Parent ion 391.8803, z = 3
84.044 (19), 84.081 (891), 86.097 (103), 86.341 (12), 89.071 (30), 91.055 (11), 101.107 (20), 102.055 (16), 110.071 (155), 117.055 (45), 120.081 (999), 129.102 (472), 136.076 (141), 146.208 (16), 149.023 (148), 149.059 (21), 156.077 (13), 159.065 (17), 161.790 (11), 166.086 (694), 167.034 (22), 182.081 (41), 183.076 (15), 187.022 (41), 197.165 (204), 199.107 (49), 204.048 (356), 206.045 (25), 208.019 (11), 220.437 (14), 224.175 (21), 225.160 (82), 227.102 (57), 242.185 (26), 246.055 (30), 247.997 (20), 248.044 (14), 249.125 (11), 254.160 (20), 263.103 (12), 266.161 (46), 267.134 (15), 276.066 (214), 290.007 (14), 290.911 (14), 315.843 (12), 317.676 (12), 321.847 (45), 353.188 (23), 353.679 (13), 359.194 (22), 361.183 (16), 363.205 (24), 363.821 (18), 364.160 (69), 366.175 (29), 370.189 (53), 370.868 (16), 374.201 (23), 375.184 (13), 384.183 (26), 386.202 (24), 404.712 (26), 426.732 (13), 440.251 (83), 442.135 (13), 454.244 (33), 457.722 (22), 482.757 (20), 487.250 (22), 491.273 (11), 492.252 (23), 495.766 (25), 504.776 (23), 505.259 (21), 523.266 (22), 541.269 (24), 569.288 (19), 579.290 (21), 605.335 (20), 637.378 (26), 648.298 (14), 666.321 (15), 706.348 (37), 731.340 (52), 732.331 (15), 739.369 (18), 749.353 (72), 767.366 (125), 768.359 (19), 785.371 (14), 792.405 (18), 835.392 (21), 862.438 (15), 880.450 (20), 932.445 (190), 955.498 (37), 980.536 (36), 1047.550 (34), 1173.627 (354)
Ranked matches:
1. KLPEHKSSTF: almost certain
Theoretical neutral mass: 1172.6190 Da
Error: +0.1 ppm
Intensity explained: 55%
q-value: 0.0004
Protein: ERI1 exoribonuclease 2 (ERI2, A8K979)
Position in protein: 500-509
Protein's organism: Homo sapiens
Measured neutral mass: 1172.619 Da
Order taken from the database: K6-S8
Marked peaks: 166.086 = y1 | 267.134 = y2 | 569.288 = y5 | 706.348 = y6 | 353.679 = y6++ | 835.392 = y7 | 932.445 = y8 | 523.266 = y9++ | 242.185 = b2 | 605.335 = b5 | 504.776 = b9++ | 249.125 = y2-H2O | 457.722 = y8-H2O++ | 224.175 = b2-H2O | 225.160 = b2-NH3 | 495.766 = b9-H2O++ | 101.107 = a1 | 386.202 = parent-NH3+++ | 1173.627 = parent | 364.160 = internal-PEH | 492.252 = internal-PEHK | 579.290 = internal-PEHKS | 666.321 = internal-PEHKSS | 84.044 = immonium E-H2O | 84.081 = immonium K-NH3 | 86.097 = immonium L/I | 102.055 = immonium E | 110.071 = immonium H | 120.081 = immonium F

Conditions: Sample source (organism): Homo sapiens. Conditions of this sample: extract: MHC class I immunoprecipitated peptides. Protease treatment was omitted before the peptides were measured. The data come from orbitrap.